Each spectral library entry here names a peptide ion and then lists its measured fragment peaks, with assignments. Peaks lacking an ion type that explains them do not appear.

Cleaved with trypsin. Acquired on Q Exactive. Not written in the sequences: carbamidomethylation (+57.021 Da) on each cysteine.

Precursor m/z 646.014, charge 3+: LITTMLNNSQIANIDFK
101.070 [17] immonium Q | 104.053 [23] immonium M | 120.081 [42] immonium F | 129.103 [29] y(1)-H2O | 130.087 [24] y(1)-NH3 | 147.113 [31] y(1) |
175.108 [8] internal TT-CO | 185.092 [17] internal TT-H2O | 187.144 [6] internal IT-CO | 197.129 [8] internal IT-H2O | 199.181 [100] a(2) | 200.140 [10] internal LN-CO |
203.104 [12] internal TT | 205.101 [8] internal TM-CO | 215.139 [8] internal IT | 216.098 [9] internal SQ | 227.176 [40] b(2) | 228.135 [21] internal LN |
229.094 [11] internal NN | 233.095 [10] internal TM | 294.182 [57] y(2) | 299.172 [16] internal IAN | 316.131 [23] internal TTM-H2O | 334.143 [8] internal TTM |
343.161 [11] internal NID | 409.210 [32] y(3) | 411.261 [9] b(4)-H2O | 414.198 [8] internal ANID | 429.213 [6] internal LNNS | 447.228 [6] internal ITTM |
522.294 [10] y(4) | 636.336 [19] y(5) | 707.373 [55] y(6) | 820.458 [29] y(7) | 931.489 [9] y(8)-NH3
Confidence: 0.99

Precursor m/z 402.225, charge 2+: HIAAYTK
101.108 [2] immonium K | 110.072 [100] immonium H | 129.103 [43] y(1)-H2O | 130.087 [24] y(1)-NH3 | 136.076 [37] immonium Y | 147.113 [23] y(1) |
157.134 [1] internal IA-CO | 185.129 [7] internal IA | 223.156 [57] a(2) | 230.150 [4] y(2)-H2O | 237.125 [2] internal YT-CO | 248.161 [18] y(2) |
251.151 [21] b(2) | 256.165 [6] internal IAA | 265.119 [5] internal YT | 304.177 [14] b(3)-H2O | 306.143 [2] internal AAY | 322.186 [9] b(3) |
393.224 [19] b(4) | 411.224 [5] y(3) | 482.261 [3] y(4) | 528.292 [2] a(5) | 553.298 [8] y(5) | 556.289 [2] b(5) |
666.385 [2] y(6)
Confidence: 0.99

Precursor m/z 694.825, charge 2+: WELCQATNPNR
101.071 [8] immonium Q | 112.087 [3] immonium R-NH3 | 133.043 [16] immonium C(cam) | 158.093 [5] y(1)-NH3 | 159.092 [69] immonium W | 175.119 [37] y(1) |
212.103 [5] internal NP | 274.121 [5] internal LC | 288.135 [34] a(2) | 289.096 [9] internal CQ | 316.129 [68] b(2) | 360.135 [4] internal CQA |
369.189 [31] y(3)-NH3 | 386.215 [40] y(3) | 429.216 [5] b(3) | 473.221 [4] internal LCQA | 483.232 [9] y(4)-NH3 | 500.259 [18] y(4) |
584.273 [3] y(5)-NH3 | 601.307 [28] y(5) | 672.344 [53] y(6) | 783.377 [14] y(7)-NH3 | 800.406 [53] y(7) | 943.417 [6] y(8)-NH3 |
960.431 [90] y(8) | 1073.520 [100] y(9) | 1202.559 [29] y(10)
Confidence: 0.99

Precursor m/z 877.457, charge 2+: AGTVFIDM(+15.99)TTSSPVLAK
120.081 [70] immonium F | 129.102 [38] y(1)-H2O | 147.113 [17] y(1) | 197.128 [16] internal PV | 201.124 [9] y(2)-NH3 | 212.103 [88] b(3)-H2O |
218.150 [17] y(2) | 230.114 [70] b(3) | 247.144 [15] internal VF | 263.071 [17] internal DM(+15.99) | 284.159 [10] internal SPV | 311.171 [56] b(4)-H2O |
329.182 [13] b(4) | 331.234 [24] y(3) | 381.251 [9] internal PVLA | 458.238 [18] b(5)-H2O | 527.357 [100] y(5) | 614.385 [18] y(6) |
701.419 [16] y(7) | 802.466 [27] y(8)
Confidence: 0.99